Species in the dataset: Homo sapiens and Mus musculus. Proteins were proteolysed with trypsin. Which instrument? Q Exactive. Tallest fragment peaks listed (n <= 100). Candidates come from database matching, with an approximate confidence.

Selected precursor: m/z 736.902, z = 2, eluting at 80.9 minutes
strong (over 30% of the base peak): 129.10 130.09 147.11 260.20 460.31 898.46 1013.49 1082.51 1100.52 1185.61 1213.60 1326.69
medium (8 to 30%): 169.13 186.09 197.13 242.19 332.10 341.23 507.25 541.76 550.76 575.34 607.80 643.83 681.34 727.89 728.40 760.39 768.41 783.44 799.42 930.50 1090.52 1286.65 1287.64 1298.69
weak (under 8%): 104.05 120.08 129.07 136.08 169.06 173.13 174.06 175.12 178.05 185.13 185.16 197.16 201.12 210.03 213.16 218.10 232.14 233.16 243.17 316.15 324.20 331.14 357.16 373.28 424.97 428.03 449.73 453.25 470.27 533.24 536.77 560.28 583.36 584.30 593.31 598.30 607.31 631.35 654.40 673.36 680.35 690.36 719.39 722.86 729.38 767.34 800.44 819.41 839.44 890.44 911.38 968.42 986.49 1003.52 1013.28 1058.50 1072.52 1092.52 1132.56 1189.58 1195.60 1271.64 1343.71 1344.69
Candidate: IARELAEDDSILK - firm
PTMs: none
Calculated mass: 1471.7882 Da
Matched intensity: 74%
Bond coverage: 12 of 12
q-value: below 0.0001
From protein: ATP synthase F(0) complex subunit e, mitochondrial (ATP5ME, P56385)
Residues: 57-69
Precursor neutral mass: 1471.789 Da
Interpreted peaks: 147.11 [y1]; 260.20 [y2]; 373.28 [y3]; 460.31 [y4]; 575.34 [y5]; 690.36 [y6]; 819.41 [y7]; 890.44 [y8]; 1003.52 [y9]; 1132.56 [y10]; 680.35 [y12^2+]; 185.13 [b2]; 341.23 [b3]; 470.27 [b4]; 583.36 [b5]; 654.40 [b6]; 783.44 [b7]; 898.46 [b8]; 449.73 [b8^2+]; 1013.49 [b9]; 507.25 [b9^2+]; 1100.52 [b10]; 550.76 [b10^2+]; 1213.60 [b11]; 607.31 [b11^2+]; 1326.69 [b12]; 129.10 [y1-H2O]; 130.09 [y1-NH3]; 242.19 [y2-H2O]; 243.17 [y2-NH3]; 986.49 [y9-NH3]; 1271.64 [y11-NH3]; 324.20 [b3-NH3]; 453.25 [b4-NH3]; 1082.51 [b10-H2O]; 541.76 [b10-H2O^2+]; 1195.60 [b11-H2O]; 598.30 [b11-H2O^2+]; 1185.61 [a11]; 1298.69 [a12]; 727.89 [prec-H2O^2+]; 173.13 [int. SI-CO]; 201.12 [int. SI]; 316.15 [int. DSI]; 728.40 [prec-H2O^2+ iso1]